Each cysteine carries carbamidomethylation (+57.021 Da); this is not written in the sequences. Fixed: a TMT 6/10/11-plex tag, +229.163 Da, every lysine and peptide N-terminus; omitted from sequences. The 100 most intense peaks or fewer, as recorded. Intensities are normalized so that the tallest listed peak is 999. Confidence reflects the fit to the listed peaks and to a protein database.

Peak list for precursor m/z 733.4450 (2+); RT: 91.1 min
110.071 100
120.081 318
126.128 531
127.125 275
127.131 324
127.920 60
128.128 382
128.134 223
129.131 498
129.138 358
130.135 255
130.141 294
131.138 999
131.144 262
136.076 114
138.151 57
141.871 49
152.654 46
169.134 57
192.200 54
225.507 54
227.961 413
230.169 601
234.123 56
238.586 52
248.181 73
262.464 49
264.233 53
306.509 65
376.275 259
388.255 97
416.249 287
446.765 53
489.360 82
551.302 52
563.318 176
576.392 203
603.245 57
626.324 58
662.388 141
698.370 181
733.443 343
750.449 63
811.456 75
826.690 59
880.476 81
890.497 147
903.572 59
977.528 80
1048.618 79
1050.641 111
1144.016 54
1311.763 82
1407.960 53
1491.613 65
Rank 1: WFVLDSIK
Confidence: firm, 99%
Modified residues: only the fixed ones | Error: +0.6 ppm | Matched intensity: 76% | Protein match: SET domain binding factor, isoform A (Sbf, Q9VGH9) | Taxon: Drosophila melanogaster | Neutral mass: 1464.875 Da
Annotated peaks: 120.081 (immonium F) | 126.128 (reporter) | 127.125 (reporter) | 127.131 (reporter) | 128.128 (reporter) | 128.134 (reporter) | 129.131 (reporter) | 129.138 (reporter) | 130.135 (reporter) | 130.141 (reporter) | 131.138 (reporter) | 131.144 (reporter) | 230.169 (cleaved tag) | 376.275 (y1) | 388.255 (a1) | 416.249 (b1) | 489.360 (y2) | 563.318 (b2) | 576.392 (y3) | 662.388 (b3) | 733.443 (p^2) | 890.497 (b5) | 903.572 (y6) | 977.528 (b6) | 1050.641 (y7)

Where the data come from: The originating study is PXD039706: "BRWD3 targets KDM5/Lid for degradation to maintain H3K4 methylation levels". This one is from Drosophila melanogaster. Sample details: material: embryos; time: 18-24 h after egg laying; extract: anti-HA immunoprecipitation; mixed conditions: BRWD3-HA IP and Oregon-R control IP, 3 replicates each. Protease: trypsin. Instrument used: Orbitrap Fusion. Fragmentation used: HCD.